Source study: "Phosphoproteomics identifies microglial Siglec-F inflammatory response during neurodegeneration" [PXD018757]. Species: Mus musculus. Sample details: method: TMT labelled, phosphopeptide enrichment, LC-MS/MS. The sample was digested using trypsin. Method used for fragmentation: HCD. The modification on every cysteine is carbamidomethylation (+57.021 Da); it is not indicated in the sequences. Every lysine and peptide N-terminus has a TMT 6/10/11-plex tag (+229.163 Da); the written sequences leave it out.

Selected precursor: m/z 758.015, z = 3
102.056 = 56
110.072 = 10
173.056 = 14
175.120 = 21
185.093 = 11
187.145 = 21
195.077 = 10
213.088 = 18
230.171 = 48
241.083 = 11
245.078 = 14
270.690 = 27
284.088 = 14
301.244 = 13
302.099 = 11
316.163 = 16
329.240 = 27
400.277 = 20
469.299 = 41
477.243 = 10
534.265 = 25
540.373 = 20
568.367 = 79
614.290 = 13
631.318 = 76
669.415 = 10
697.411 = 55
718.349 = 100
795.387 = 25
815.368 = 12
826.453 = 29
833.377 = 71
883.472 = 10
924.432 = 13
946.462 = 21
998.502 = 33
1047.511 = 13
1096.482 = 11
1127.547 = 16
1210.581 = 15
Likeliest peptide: VAS(ph)VEEGDETLDSPGSQSR
Match probability: 99%
Theoretical neutral mass: 2271.0107 Da
Explained intensity: 87%
Cleavages seen: 13 of 18
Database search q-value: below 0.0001
Protein: 1-phosphatidylinositol 4,5-bisphosphate phosphodiesterase eta-2 (Plch2, A2AP18)
Organism: Mus musculus
Neutral mass: 2271.023 Da
Residues the ladder does not order: S3-E5, G7-D8, S16-S18
Annotation: 102.056 is immonium E; 173.056 is GD internal; 175.120 is y1; 185.093 is SP internal; 230.171 is intact tag; 245.078 is DE internal; 284.088 is EGD-H2O internal; 301.244 is a1; 302.099 is EGD internal; 316.163 is y6++; 329.240 is b1; 400.277 is b2; 469.299 is b3-H3PO4; 477.243 is y4; 534.265 is y5; 568.367 is b4-H3PO4; 614.290 is y6-NH3; 631.318 is y6; 697.411 is b5-H3PO4; 718.349 is y7; 795.387 is b5; 815.368 is y8-H2O; 826.453 is b6-H3PO4; 833.377 is y8; 883.472 is b7-H3PO4; 924.432 is b6; 946.462 is y9; 998.502 is b8-H3PO4; 1047.511 is y10; 1096.482 is b8; 1127.547 is b9-H3PO4